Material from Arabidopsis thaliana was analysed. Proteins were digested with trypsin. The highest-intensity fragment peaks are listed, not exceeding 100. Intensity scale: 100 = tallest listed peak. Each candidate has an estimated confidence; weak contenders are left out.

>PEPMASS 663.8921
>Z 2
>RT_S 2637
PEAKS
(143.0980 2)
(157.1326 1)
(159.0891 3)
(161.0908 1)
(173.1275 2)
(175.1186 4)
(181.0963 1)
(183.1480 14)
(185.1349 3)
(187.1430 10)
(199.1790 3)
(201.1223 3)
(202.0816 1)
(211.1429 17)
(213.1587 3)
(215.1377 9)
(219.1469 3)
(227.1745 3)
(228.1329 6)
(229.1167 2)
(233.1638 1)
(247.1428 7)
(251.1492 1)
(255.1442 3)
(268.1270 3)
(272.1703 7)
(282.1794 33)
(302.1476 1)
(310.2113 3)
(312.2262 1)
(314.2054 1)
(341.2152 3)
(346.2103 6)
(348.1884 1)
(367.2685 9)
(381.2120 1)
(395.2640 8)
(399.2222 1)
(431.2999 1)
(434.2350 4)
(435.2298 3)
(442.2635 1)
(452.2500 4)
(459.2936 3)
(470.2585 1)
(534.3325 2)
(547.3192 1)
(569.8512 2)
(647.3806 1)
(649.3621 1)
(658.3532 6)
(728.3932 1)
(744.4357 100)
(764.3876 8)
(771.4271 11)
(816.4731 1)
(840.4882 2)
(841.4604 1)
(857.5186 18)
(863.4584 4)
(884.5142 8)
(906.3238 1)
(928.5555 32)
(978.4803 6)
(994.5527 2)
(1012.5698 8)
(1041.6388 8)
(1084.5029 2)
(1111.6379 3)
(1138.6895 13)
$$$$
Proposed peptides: {"STPLAIPLVYPR": "secure"}
Mods: none | Formula: C63H103N15O16 | Mass error: -0.8 ppm | Share of listed intensity explained: 64% | Cleavage: one end was not made by the enzyme | Stretches of unproven order: S1-T2, L8-V9
Assigned peaks: 161.0908 is a2, 175.1186 is y1, 183.1480 is internal PL-CO, 211.1429 is internal PL, 213.1587 is internal LV, 255.1442 is y2-NH3, 268.1270 is b3-H2O, 272.1703 is y2, 282.1794 is internal PLA, 310.2113 is internal PLV, 381.2120 is b4-H2O, 395.2640 is internal PLAI, 399.2222 is b4, 435.2298 is y3, 442.2635 is a5, 452.2500 is b5-H2O, 470.2585 is b5, 569.8512 is y10^2, 647.3806 is y5, 744.4357 is y6, 840.4882 is y7-NH3, 857.5186 is y7, 928.5555 is y8, 1041.6388 is y9, 1138.6895 is y10